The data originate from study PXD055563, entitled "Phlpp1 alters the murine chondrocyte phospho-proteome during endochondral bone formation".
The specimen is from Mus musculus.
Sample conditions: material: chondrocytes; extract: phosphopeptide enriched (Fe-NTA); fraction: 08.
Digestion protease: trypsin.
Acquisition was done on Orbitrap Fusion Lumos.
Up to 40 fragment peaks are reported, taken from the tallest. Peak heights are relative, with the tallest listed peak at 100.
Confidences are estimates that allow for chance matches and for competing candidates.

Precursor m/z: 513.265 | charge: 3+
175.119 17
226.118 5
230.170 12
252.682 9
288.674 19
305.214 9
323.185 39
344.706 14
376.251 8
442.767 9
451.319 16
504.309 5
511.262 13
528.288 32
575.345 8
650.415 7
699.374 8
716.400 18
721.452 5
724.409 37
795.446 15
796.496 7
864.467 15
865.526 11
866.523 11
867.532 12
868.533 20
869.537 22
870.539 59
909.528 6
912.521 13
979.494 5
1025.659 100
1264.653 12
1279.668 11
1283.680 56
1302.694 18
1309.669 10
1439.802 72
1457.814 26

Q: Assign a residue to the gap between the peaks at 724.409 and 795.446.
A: Difference 71.037, in line with alanine (A) (residue mass 71.037).

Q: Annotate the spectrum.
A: 175.12 [y1] | 288.67 [b2++] | 305.21 [cleaved tag] | 323.19 [b3-H3PO4++] | 511.26 [y4-NH3] | 528.29 [y4] | 716.40 [b4-H3PO4] | 724.41 [y6] | 795.45 [y7] | 864.47 [y8-H3PO4] | 912.52 [b6-H3PO4] | 979.49 [y9-H3PO4]

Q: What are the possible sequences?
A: (+304.21)-RDS(+79.97)APVPQQR
Assignment confidence: confident, 99%

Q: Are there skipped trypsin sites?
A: 1 in total, after R1.

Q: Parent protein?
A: Biorientation of chromosomes in cell division protein 1-like 1 (Bod1l, E9Q6J5), residues 1468 to 1477.

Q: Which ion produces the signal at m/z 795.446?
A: m/z 795.446 corresponds to y7, i.e. the last 7 residues (APVPQQR), charge 1+.

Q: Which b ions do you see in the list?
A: b2.